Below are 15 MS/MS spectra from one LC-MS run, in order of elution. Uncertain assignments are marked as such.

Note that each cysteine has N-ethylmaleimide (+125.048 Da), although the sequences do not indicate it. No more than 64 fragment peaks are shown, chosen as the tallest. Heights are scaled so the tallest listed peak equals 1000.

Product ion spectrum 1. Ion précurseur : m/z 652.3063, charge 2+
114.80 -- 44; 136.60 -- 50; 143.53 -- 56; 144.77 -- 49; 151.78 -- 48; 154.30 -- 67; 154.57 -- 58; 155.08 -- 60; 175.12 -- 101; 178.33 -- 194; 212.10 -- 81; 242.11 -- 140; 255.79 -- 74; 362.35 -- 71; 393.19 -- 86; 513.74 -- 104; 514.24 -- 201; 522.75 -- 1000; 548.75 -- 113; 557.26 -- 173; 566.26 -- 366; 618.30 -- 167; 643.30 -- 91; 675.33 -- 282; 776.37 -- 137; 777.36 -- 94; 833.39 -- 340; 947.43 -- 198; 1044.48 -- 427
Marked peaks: 175.12 -> y1, 393.19 -> y3, 618.30 -> y5, 675.33 -> y6, 776.37 -> y7, 833.39 -> y8, 947.43 -> y9, 1044.48 -> y10, 522.75 -> y10++, 566.26 -> y11++, 513.74 -> y10-H2O++, 514.24 -> y10-NH3++, 557.26 -> y11-H2O++, 155.08 -> b2-H2O, 242.11 -> b3-H2O, 643.30 -> precursor-H2O++, 212.10 -> internal PN
Proposed peptide: ATSPNGTGPQSMR, 0.99
Error: -0.5 ppm; Bonds covered: 9 of 12

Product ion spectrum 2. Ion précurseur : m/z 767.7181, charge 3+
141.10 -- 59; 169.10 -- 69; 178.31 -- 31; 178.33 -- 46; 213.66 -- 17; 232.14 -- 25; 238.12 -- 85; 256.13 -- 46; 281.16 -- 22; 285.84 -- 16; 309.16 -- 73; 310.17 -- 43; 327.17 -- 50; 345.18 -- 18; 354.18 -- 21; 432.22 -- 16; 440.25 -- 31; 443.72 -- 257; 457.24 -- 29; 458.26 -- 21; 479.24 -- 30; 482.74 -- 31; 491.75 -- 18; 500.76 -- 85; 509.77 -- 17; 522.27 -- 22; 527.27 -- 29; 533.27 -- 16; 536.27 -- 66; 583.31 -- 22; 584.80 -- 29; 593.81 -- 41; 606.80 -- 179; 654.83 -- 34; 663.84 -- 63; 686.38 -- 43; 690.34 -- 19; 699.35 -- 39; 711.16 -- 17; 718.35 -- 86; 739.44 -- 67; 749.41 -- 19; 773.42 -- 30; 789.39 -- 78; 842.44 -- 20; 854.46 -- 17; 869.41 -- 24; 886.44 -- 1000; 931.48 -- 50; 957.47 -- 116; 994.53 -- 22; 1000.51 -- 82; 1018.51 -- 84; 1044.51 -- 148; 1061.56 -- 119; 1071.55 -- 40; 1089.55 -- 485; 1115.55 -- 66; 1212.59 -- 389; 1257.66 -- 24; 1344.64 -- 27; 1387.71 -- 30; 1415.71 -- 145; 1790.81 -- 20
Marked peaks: 232.14 -> y2, 432.22 -> y4, 533.27 -> y5, 718.35 -> y7, 789.39 -> y8, 886.44 -> y9, 443.72 -> y9++, 957.47 -> y10, 479.24 -> y10++, 1044.51 -> y11, 1115.55 -> y12, 1212.59 -> y13, 606.80 -> y13++, 686.38 -> b6, 773.42 -> b7, 931.48 -> b9, 1018.51 -> b10, 1089.55 -> b11, 593.81 -> b12++, 1415.71 -> b15, 869.41 -> y9-NH3, 842.44 -> b8-H2O, 457.24 -> b9-H2O++, 1000.51 -> b10-H2O, 500.76 -> b10-H2O++, 1071.55 -> b11-H2O, 536.27 -> b11-H2O++, 584.80 -> b12-H2O++, 663.84 -> b14-H2O++, 699.35 -> b15-H2O++, 1061.56 -> a11, 141.10 -> internal AP-CO, 169.10 -> internal AP, 238.12 -> internal SAP-H2O, 256.13 -> internal SAP, 327.17 -> internal ASAP, 354.18 -> internal PAGQ
Proposed peptide: LRSTLDSSASAPASAPAGQTAEGR, 0.99
Error: -1.4 ppm; Bonds covered: 14 of 23

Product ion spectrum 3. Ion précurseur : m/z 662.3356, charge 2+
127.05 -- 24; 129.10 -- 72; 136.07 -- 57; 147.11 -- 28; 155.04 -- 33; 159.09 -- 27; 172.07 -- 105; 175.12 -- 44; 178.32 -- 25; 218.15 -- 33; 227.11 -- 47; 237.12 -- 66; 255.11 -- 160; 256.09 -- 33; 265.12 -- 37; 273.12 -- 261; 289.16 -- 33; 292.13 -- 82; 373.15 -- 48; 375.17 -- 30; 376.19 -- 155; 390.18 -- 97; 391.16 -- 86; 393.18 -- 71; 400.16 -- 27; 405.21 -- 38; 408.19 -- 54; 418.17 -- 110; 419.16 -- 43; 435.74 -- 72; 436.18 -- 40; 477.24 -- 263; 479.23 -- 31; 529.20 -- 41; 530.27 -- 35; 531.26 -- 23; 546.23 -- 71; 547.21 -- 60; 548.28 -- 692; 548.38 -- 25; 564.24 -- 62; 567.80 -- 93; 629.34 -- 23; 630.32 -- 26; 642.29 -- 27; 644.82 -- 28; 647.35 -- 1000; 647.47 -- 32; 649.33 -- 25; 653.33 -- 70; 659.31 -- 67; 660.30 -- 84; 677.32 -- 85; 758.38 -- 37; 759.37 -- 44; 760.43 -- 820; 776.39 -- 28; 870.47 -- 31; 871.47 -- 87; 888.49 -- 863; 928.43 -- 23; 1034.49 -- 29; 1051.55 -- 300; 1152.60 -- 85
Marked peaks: 175.12 -> y1, 289.16 -> y2, 376.19 -> y3, 477.24 -> y4, 548.28 -> y5, 647.35 -> y6, 760.43 -> y7, 888.49 -> y8, 1051.55 -> y9, 1152.60 -> y10, 172.07 -> b2, 273.12 -> b3, 436.18 -> b4, 564.24 -> b5, 677.32 -> b6, 776.39 -> b7, 530.27 -> y5-H2O, 629.34 -> y6-H2O, 630.32 -> y6-NH3, 870.47 -> y8-H2O, 871.47 -> y8-NH3, 435.74 -> y8-H2O++, 567.80 -> y10-H2O++, 155.04 -> b2-NH3, 255.11 -> b3-H2O, 256.09 -> b3-NH3, 418.17 -> b4-H2O, 419.16 -> b4-NH3, 546.23 -> b5-H2O, 547.21 -> b5-NH3, 659.31 -> b6-H2O, 660.30 -> b6-NH3, 758.38 -> b7-H2O, 759.37 -> b7-NH3, 408.19 -> a4, 649.33 -> a6, 653.33 -> precursor-H2O++, 237.12 -> internal TY-CO, 265.12 -> internal TY, 292.13 -> internal YQ, 375.17 -> internal TYQ-H2O, 393.18 -> internal TYQ, 405.21 -> internal YQI, 136.07 -> Imm-Y
Proposed peptide: GNTYQIVATSNR, 0.99
Error: -0.9 ppm; Bonds covered: 10 of 11

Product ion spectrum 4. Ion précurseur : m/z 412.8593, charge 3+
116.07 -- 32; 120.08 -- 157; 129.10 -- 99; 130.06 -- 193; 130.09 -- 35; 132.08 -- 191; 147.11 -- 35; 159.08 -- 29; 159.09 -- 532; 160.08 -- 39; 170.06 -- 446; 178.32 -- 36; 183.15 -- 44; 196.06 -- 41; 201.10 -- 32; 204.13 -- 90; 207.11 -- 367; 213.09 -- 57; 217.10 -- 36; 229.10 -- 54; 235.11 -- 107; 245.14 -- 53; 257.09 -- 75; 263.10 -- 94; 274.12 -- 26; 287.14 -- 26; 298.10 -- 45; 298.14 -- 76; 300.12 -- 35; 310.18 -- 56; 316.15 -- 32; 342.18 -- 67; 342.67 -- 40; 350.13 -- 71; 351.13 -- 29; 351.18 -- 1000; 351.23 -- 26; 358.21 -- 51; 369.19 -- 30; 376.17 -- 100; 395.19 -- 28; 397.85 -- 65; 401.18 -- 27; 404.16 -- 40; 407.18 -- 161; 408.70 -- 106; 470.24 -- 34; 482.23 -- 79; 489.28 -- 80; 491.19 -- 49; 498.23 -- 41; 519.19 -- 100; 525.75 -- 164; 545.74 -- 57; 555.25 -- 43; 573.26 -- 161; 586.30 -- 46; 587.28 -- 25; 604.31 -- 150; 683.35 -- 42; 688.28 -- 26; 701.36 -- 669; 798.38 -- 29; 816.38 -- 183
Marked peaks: 147.11 -> y1, 204.13 -> y2, 489.28 -> y4, 245.14 -> y4++, 604.31 -> y5, 701.36 -> y6, 351.18 -> y6++, 816.38 -> y7, 408.70 -> y7++, 482.23 -> y8++, 525.75 -> y9++, 274.12 -> b2, 129.10 -> y1-H2O, 130.09 -> y1-NH3, 316.15 -> y3-NH3, 586.30 -> y5-H2O, 587.28 -> y5-NH3, 683.35 -> y6-H2O, 342.18 -> y6-H2O++, 342.67 -> y6-NH3++, 798.38 -> y7-H2O, 407.18 -> precursor-NH3+++, 207.11 -> internal SF-CO, 213.09 -> internal DP, 217.10 -> internal SF-H2O, 235.11 -> internal SF, 263.10 -> internal FD, 350.13 -> internal SFD, 369.19 -> internal PDR, 401.18 -> internal DRE, 498.23 -> internal PDRE, 555.25 -> internal PDREG, 120.08 -> Imm-F, 159.09 -> Imm-W
Proposed peptide: WSFDPDREGK, 0.99
Error: -0.8 ppm; Bonds covered: 8 of 9

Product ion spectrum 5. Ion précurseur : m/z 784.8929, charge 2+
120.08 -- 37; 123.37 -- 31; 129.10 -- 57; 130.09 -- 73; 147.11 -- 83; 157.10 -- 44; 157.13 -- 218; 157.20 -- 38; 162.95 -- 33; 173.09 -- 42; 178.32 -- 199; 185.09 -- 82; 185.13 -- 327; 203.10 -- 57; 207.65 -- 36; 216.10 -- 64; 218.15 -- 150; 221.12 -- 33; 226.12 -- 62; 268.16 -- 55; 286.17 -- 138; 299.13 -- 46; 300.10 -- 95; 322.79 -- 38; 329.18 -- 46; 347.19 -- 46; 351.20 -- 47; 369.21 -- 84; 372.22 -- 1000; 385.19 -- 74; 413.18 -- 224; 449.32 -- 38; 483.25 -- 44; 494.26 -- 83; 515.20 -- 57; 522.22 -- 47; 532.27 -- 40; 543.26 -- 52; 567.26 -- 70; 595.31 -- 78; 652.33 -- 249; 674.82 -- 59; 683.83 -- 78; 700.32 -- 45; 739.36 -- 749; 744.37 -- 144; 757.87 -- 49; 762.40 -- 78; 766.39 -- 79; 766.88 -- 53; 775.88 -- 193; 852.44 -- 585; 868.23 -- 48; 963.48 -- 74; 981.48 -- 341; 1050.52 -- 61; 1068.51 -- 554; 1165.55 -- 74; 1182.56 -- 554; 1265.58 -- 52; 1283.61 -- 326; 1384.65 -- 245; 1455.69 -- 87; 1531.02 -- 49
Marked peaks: 147.11 -> y1, 218.15 -> y2, 347.19 -> y3, 494.26 -> y4, 595.31 -> y5, 652.33 -> y6, 739.36 -> y7, 852.44 -> y8, 981.48 -> y9, 1068.51 -> y10, 1182.56 -> y11, 1283.61 -> y12, 1384.65 -> y13, 1455.69 -> y14, 185.13 -> b2, 286.17 -> b3, 129.10 -> y1-H2O, 130.09 -> y1-NH3, 329.18 -> y3-H2O, 963.48 -> y9-H2O, 1265.58 -> y12-H2O, 683.83 -> y13-H2O++, 268.16 -> b3-H2O, 369.21 -> b4-H2O, 483.25 -> b5-H2O, 700.32 -> b7-NH3, 157.13 -> a2, 775.88 -> precursor-H2O++, 173.09 -> internal AT, 185.09 -> internal TT-H2O, 203.10 -> internal TT, 216.10 -> internal TN, 120.08 -> Imm-F
Proposed peptide: IATTNSEISGTFEAK, 0.99
Error: -1.1 ppm; Bonds covered: 14 of 14

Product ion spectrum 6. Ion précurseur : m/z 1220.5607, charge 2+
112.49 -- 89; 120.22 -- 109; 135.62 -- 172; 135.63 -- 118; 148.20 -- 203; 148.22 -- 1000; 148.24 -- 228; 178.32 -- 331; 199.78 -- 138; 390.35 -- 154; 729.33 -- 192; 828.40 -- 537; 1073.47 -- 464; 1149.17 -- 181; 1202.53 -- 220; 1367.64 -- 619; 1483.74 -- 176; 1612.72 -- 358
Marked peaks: 1073.47 -> y9, 1612.72 -> y14, 729.33 -> b6, 828.40 -> b7, 1367.64 -> b12
Proposed peptide: RWEAGEVPGWAQPAEEDEQQK, 0.60; alternatively another sequence or form, 0.40

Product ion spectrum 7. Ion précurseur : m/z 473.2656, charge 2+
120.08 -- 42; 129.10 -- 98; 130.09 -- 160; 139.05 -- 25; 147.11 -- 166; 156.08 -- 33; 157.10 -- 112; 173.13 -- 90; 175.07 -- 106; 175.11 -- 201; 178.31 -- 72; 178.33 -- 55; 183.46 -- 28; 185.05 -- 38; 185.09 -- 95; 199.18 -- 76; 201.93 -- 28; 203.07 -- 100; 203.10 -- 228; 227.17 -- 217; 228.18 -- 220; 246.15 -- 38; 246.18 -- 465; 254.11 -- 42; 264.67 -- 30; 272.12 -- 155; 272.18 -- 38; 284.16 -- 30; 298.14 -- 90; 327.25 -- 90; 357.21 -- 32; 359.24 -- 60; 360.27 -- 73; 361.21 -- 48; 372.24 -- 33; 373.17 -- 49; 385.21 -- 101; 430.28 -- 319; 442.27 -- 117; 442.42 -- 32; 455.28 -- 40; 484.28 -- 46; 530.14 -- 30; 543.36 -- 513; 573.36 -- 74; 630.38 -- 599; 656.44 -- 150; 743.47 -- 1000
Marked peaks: 147.11 -> y1, 246.18 -> y2, 361.21 -> y3, 573.36 -> y5, 630.38 -> y6, 743.47 -> y7, 372.24 -> y7++, 203.07 -> b2, 373.17 -> b4, 129.10 -> y1-H2O, 130.09 -> y1-NH3, 185.05 -> b2-H2O, 298.14 -> b3-H2O, 175.07 -> a2, 157.10 -> internal GV, 357.21 -> internal SLGV, 385.21 -> internal GVLD
Proposed peptide: DSLGVLDVK, 0.99
Error: -1.3 ppm; Bonds covered: 6 of 8

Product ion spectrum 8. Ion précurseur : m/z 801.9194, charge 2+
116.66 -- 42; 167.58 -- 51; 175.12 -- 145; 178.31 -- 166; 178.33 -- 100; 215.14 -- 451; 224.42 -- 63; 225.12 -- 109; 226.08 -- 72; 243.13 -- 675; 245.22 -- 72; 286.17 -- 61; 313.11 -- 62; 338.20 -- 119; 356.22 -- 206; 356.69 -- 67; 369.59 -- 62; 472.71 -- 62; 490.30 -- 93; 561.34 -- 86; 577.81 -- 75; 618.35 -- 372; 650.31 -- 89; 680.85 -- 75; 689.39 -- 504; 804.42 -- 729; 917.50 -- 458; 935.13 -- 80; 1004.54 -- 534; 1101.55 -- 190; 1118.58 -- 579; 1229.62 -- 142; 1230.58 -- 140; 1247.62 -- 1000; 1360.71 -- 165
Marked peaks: 175.12 -> y1, 490.30 -> y4, 561.34 -> y5, 618.35 -> y6, 689.39 -> y7, 804.42 -> y8, 917.50 -> y9, 1004.54 -> y10, 1118.58 -> y11, 1247.62 -> y12, 1360.71 -> y13, 680.85 -> y13++, 243.13 -> b2, 356.22 -> b3, 1101.55 -> y11-NH3, 1229.62 -> y12-H2O, 1230.58 -> y12-NH3, 225.12 -> b2-H2O, 338.20 -> b3-H2O, 215.14 -> a2
Proposed peptide: ELIENSLDAGATTIR, 0.99
Error: -1.1 ppm; Bonds covered: 11 of 14

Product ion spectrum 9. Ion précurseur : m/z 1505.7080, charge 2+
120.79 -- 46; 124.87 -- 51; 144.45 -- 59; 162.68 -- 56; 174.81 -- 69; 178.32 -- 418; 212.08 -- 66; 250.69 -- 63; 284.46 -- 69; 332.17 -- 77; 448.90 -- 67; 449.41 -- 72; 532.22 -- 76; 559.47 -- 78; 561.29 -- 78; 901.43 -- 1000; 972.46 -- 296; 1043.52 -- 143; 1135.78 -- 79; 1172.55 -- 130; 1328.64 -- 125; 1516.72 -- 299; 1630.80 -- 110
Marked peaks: 561.29 -> y5, 901.43 -> y9, 972.46 -> y10, 1172.55 -> y12, 1328.64 -> y14, 1516.72 -> y16, 532.22 -> b6-H2O
Proposed peptide: GNGASYSTGADSVTLISTGVEAAPGADEGVEK, 0.60; alternatively another sequence or form, 0.40

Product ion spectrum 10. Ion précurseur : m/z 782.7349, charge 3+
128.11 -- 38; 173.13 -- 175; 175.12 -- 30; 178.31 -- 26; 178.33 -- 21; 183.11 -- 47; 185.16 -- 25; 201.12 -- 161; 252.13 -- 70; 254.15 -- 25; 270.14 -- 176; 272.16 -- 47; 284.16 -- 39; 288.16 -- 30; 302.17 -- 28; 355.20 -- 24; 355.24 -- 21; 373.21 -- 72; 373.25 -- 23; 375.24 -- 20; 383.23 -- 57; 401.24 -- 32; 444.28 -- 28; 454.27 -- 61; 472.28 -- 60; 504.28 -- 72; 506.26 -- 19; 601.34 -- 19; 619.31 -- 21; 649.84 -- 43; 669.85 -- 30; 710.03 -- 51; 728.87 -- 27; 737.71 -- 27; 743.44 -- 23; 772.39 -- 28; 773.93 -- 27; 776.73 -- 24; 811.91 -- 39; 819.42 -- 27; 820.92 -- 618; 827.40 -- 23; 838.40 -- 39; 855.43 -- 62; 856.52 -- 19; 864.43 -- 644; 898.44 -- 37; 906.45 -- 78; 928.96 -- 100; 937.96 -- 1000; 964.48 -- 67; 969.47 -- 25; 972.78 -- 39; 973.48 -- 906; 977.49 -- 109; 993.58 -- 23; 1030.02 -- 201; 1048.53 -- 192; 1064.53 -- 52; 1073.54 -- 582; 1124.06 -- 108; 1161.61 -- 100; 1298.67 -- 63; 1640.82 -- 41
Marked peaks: 175.12 -> y1, 375.24 -> y3, 504.28 -> y4, 819.42 -> y7, 906.45 -> y8, 977.49 -> y9, 1161.61 -> y11, 728.87 -> y14++, 772.39 -> y15++, 1640.82 -> y16, 820.92 -> y16++, 864.43 -> y17++, 937.96 -> y18++, 973.48 -> y19++, 1030.02 -> y20++, 1073.54 -> y21++, 1124.06 -> y22++, 201.12 -> b2, 288.16 -> b3, 401.24 -> b4, 472.28 -> b5, 1048.53 -> b11, 1298.67 -> b13, 649.84 -> b13++, 811.91 -> y16-H2O++, 855.43 -> y17-H2O++, 928.96 -> y18-H2O++, 964.48 -> y19-H2O++, 1064.53 -> y21-H2O++, 183.11 -> b2-H2O, 270.14 -> b3-H2O, 383.23 -> b4-H2O, 454.27 -> b5-H2O, 601.34 -> b6-H2O, 173.13 -> a2, 444.28 -> a5, 776.73 -> precursor-H2O+++, 254.15 -> internal SLA-H2O, 272.16 -> internal SLA, 284.16 -> internal TSL-H2O, 302.17 -> internal TSL, 373.21 -> internal TSLA
Proposed peptide: VTSLAFSPSGTHLAASSLDESIR, 0.99
Error: -1.5 ppm; Bonds covered: 18 of 22

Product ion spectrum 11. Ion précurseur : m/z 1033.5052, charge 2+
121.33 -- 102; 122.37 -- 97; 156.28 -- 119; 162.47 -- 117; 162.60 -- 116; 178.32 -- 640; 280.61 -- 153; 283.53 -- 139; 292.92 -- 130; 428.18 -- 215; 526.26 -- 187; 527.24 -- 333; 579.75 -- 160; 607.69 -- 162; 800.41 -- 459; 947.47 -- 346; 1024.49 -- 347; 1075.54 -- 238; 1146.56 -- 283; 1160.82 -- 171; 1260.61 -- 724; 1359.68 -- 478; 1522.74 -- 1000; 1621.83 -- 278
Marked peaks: 800.41 -> y6, 947.47 -> y7, 1075.54 -> y8, 1146.56 -> y9, 1260.61 -> y10, 1359.68 -> y11, 1522.74 -> y12, 1621.83 -> y13, 428.18 -> b5-NH3, 526.26 -> b6-H2O, 527.24 -> b6-NH3, 1024.49 -> precursor-H2O++
Proposed peptide: QGSTAVYVNAQFPEWVNR, 0.90
Error: -2.8 ppm; Bonds covered: 8 of 17

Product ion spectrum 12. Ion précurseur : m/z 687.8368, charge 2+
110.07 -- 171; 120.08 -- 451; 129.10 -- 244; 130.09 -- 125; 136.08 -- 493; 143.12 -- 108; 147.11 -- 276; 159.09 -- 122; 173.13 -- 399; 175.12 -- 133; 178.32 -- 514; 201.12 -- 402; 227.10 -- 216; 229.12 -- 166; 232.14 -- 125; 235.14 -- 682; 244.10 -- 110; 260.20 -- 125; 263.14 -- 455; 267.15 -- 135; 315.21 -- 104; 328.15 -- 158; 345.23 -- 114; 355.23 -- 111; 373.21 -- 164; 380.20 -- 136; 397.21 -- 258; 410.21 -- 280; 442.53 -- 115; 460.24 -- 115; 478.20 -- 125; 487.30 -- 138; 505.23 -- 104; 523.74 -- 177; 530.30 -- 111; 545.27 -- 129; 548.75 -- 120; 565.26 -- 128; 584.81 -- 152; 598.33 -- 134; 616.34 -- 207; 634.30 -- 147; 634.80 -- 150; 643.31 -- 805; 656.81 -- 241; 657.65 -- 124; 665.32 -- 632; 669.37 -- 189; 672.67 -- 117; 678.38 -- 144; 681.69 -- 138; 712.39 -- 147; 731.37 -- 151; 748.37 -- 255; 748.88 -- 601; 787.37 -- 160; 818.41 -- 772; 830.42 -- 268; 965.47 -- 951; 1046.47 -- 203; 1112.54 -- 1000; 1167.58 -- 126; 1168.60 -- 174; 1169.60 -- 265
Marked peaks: 175.12 -> y1, 232.14 -> y2, 345.23 -> y3, 487.30 -> y5, 616.34 -> y6, 731.37 -> y7, 818.41 -> y8, 965.47 -> y9, 1112.54 -> y10, 263.14 -> b2, 410.21 -> b3, 598.33 -> y6-H2O, 235.14 -> a2, 120.08 -> Imm-F, 136.08 -> Imm-Y
Proposed peptide: VYFFSDEAALGR, 0.99
Error: -1.8 ppm; Bonds covered: 9 of 11

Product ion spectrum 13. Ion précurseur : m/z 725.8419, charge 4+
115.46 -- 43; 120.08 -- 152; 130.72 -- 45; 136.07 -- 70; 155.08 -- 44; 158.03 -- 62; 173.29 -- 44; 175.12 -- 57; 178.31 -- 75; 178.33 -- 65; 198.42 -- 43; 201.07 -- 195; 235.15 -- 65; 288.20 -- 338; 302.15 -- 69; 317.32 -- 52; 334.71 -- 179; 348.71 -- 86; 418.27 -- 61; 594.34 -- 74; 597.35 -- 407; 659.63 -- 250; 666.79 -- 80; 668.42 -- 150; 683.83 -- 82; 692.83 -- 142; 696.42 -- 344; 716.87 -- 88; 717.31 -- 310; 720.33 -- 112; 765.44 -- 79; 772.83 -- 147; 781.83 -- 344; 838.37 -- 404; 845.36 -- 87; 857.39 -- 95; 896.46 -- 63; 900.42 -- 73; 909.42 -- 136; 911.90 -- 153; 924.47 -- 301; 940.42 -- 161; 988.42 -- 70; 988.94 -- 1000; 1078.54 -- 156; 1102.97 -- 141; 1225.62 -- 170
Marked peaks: 175.12 -> y1, 288.20 -> y2, 720.33 -> y6, 857.39 -> y7, 988.42 -> y8, 666.79 -> y11++, 717.31 -> y12++, 781.83 -> y13++, 838.37 -> y14++, 911.90 -> y15++, 940.42 -> y16++, 988.94 -> y17++, 659.63 -> y17+++, 1102.97 -> y18++, 597.35 -> b5, 696.42 -> b6, 348.71 -> b6++, 924.47 -> b7, 1078.54 -> b9, 1225.62 -> b10, 909.42 -> b23+++, 772.83 -> y13-H2O++, 668.42 -> a6, 155.08 -> internal PG, 302.15 -> internal PGF, 120.08 -> Imm-F
Proposed peptide: IRVNNVCPGFIETDQTMHMDADLR, 0.99
Error: -1.0 ppm; Bonds covered: 14 of 23

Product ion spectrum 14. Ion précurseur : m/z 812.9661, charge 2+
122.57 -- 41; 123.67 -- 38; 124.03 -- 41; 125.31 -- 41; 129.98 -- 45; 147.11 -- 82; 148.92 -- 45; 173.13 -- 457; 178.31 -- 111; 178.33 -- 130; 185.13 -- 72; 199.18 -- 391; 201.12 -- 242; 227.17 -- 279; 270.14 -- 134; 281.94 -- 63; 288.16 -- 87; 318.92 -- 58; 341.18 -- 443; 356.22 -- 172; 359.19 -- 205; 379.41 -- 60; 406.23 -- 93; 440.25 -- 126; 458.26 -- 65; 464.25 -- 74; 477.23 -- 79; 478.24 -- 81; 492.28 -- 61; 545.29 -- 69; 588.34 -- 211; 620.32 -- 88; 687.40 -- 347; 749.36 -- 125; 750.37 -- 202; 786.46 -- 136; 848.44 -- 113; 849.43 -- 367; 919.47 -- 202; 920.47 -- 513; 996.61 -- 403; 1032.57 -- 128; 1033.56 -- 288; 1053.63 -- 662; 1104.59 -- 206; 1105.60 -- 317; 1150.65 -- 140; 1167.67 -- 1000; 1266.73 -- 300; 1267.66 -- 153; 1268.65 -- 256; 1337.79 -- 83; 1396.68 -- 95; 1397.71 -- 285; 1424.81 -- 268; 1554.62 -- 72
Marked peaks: 147.11 -> y1, 588.34 -> y5, 687.40 -> y6, 786.46 -> y7, 996.61 -> y9, 1053.63 -> y10, 1167.67 -> y11, 1266.73 -> y12, 1337.79 -> y13, 1424.81 -> y14, 201.12 -> b2, 288.16 -> b3, 359.19 -> b4, 458.26 -> b5, 1150.65 -> y11-NH3, 270.14 -> b3-H2O, 341.18 -> b4-H2O, 440.25 -> b5-H2O, 173.13 -> a2
Proposed peptide: TVSAVNGPLVVLDNVK, 0.99
Error: -1.2 ppm; Bonds covered: 10 of 15
Likely interfering peptide: LLEYALAVEDVTSAK, 2+, precursor 811.44. Ions: 227.17 -> b2, 356.22 -> b3, 406.23 -> y4, 620.32 -> y6, 749.36 -> y7, 848.44 -> y8, 919.47 -> y9

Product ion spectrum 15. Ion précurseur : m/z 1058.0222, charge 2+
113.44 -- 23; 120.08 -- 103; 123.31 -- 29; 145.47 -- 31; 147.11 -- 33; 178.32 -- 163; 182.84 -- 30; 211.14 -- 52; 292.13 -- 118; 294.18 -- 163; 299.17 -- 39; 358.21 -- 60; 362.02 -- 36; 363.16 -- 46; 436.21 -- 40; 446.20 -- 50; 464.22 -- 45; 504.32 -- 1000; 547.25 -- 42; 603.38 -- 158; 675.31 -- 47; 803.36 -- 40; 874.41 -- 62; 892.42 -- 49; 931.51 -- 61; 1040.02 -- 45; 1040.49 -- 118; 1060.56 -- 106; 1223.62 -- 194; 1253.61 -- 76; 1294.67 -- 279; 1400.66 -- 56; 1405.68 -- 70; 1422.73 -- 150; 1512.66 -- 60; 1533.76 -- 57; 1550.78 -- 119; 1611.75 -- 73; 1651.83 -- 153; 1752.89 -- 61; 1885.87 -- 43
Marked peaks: 147.11 -> y1, 294.18 -> y2, 504.32 -> y4, 603.38 -> y5, 931.51 -> y8, 1060.56 -> y9, 1223.62 -> y10, 1294.67 -> y11, 1422.73 -> y12, 1550.78 -> y13, 1651.83 -> y14, 1752.89 -> y15, 292.13 -> b3, 363.16 -> b4, 464.22 -> b5, 892.42 -> b9, 1512.66 -> b14, 1611.75 -> b15, 1405.68 -> y12-NH3, 1533.76 -> y13-NH3, 446.20 -> b5-H2O, 547.25 -> b6-H2O, 675.31 -> b7-H2O, 803.36 -> b8-H2O, 874.41 -> b9-H2O, 436.21 -> a5, 211.14 -> internal PL, 358.21 -> internal PLF, 120.08 -> Imm-F
Proposed peptide: SGFATTQQAYEDNVVPLFK, 0.99
Error: -1.0 ppm; Bonds covered: 13 of 18

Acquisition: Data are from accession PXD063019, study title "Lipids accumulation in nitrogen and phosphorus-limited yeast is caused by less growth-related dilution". Species listed for the study: Yarrowia lipolytica and Rhodotorula toruloides. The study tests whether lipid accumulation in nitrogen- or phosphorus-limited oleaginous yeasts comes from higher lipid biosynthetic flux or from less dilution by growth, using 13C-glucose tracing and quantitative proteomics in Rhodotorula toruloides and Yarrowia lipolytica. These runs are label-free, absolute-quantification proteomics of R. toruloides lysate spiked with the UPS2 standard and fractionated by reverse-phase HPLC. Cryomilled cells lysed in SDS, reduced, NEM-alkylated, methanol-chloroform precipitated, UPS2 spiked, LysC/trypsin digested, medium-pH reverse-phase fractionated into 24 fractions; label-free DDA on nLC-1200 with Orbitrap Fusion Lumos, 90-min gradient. Digestion was done with trypsin. Fragmentation was done with HCD.